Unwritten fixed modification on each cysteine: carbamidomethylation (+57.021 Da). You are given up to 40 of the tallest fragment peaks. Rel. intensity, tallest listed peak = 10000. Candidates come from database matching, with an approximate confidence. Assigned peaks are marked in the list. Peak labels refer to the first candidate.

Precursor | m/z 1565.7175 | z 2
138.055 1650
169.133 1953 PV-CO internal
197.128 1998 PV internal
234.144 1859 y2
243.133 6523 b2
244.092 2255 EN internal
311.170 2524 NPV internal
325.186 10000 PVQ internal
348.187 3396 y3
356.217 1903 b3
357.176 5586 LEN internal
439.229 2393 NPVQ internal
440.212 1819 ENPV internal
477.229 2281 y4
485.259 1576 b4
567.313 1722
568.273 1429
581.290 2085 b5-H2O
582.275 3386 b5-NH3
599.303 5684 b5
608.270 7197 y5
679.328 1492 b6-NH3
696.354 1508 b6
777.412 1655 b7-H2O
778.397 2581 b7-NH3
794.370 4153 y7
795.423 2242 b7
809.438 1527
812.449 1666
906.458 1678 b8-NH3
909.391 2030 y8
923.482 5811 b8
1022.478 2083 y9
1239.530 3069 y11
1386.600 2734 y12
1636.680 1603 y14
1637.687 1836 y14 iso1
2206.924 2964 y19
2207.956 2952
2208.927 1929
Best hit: ELLENPVQPINDMSYFGCLDSVMENSK with an M+1 precursor, probable, 90%
Mods: only the fixed ones
Formula: C134H209N33O47S3
Calculated monoisotopic mass: 3128.4141 Da
Species: Homo sapiens
Precursor neutral mass: 3129.420 Da (M+1 peak)
Order not shown by the fragments: E1-L2, P9-M13, S14-Y15, G17-C18, S21-V22, S26-K27

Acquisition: Taxonomy: Homo sapiens. Experimental condition: method: strong cation exchange fractionation; extract: strong cation exchange peptide fraction; fraction: SCX fraction 4. Digestion: trypsin. The experiment used HCD for fragmentation.